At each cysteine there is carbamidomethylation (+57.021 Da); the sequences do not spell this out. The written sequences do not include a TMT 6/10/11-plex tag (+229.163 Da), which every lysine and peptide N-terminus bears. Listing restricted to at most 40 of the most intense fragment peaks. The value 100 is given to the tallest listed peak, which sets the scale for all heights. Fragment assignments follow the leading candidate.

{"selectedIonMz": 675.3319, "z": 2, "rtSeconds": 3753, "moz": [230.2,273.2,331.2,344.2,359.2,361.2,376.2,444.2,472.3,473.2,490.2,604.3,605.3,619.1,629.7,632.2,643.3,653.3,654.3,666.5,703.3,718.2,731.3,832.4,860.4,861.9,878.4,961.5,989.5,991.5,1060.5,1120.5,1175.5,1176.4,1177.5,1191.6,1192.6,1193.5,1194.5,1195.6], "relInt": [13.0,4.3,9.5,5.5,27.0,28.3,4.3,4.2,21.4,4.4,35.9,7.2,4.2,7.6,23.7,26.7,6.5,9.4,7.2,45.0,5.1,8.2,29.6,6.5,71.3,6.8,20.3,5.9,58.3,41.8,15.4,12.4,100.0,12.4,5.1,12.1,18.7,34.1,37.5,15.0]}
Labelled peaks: y3 +ADR at 361.2, y4 +E at 490.2, y5 +E at 619.1, y6 +V at 718.2, y7 +C at 878.4, y8 +L at 991.5, b1 +E at 359.2, b2 +L at 472.3, b3 +C at 632.2, b4 +V at 731.3, b5 +E at 860.4, b6 +E at 989.5, b7 +A at 1060.5, b8 +D at 1175.5, y2-NH3 at 273.2, y3-NH3 at 344.2, a1 at 331.2, a2 at 444.2, a3 at 604.3, a4 at 703.3, a5 at 832.4, a6 at 961.5, precursor-H2O²⁺ at 666.5, b8 13C at 1176.4
Top hit: ELCVEEADR - firm
Modifications: only the fixed ones; Calculated monoisotopic mass: 1348.6496 Da; Share of listed intensity explained: 74%; Backbone bonds with an ion: 8 of 8; Taxon: Paratrimastix pyriformis; Observed mass: 1348.649 Da; Order not shown by the fragments: none

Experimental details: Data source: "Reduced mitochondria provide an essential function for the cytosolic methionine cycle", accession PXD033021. Organism: Paratrimastix pyriformis. Experimental condition: material: cells; tmt channels: differential centrifugation subcellular fractions (LOPIT). Digest: trypsin. Setup: Orbitrap Fusion, CID. MS2 resolution: low (0.5 m/z tolerance).